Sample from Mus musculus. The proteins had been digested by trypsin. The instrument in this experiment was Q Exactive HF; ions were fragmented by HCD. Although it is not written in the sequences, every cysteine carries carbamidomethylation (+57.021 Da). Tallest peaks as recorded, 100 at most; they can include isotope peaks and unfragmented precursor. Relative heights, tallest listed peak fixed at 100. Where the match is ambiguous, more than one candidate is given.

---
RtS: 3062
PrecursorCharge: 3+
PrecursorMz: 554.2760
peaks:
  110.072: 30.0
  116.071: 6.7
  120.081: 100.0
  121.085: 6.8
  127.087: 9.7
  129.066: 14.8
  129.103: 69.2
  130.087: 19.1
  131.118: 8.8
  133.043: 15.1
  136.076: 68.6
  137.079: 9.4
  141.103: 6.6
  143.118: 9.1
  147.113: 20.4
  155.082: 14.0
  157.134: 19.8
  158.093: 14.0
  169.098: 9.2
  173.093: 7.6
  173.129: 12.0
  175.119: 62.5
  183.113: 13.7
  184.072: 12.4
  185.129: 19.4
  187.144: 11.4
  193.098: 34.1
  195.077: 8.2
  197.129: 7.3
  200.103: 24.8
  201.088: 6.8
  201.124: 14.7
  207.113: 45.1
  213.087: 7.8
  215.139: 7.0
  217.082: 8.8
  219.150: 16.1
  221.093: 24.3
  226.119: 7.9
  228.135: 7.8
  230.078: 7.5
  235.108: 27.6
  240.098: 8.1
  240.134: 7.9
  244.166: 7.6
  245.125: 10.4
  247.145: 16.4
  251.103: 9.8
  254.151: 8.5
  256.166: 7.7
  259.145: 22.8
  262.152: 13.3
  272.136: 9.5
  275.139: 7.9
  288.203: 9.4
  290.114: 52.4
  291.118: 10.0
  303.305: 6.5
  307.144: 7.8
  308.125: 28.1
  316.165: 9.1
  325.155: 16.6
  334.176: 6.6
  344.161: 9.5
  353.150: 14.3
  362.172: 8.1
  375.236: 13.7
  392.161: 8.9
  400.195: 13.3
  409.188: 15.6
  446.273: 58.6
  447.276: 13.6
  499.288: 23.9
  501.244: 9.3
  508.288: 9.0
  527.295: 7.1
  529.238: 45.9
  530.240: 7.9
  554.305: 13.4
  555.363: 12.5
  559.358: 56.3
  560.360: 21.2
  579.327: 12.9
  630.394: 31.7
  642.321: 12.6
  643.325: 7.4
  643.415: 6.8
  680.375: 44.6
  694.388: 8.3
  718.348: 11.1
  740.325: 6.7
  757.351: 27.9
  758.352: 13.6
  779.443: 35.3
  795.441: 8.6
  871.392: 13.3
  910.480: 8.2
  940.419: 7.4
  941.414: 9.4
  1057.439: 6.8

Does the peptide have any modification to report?
No, nothing to report.

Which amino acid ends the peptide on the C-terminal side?
Arginine (R).

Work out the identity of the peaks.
{"133.043": "imm(C(cam))", "158.093": "y1-NH3", "175.119": "y1", "245.125": "y2-NH3", "256.166": "ALA internal", "262.152": "y2", "272.136": "b2", "375.236": "y3", "400.195": "b3", "446.273": "y4", "447.276": "y4 13C", "501.244": "y9-H2O(2+)", "529.238": "b4", "530.240": "b4 13C", "559.358": "y5", "560.360": "y5 13C", "630.394": "y6", "642.321": "b5", "643.325": "b5 13C", "740.325": "b6-NH3", "757.351": "b6", "758.352": "b6 13C", "871.392": "b7"}

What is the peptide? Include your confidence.
RDQEIDNCALALSR (0.99)

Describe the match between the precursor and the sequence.
We calculate m/z 554.2739, so the error is +3.8 ppm.

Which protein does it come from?
Coiled-coil domain-containing protein 39 (Ccdc39, Q9D5Y1), residues 237 to 250.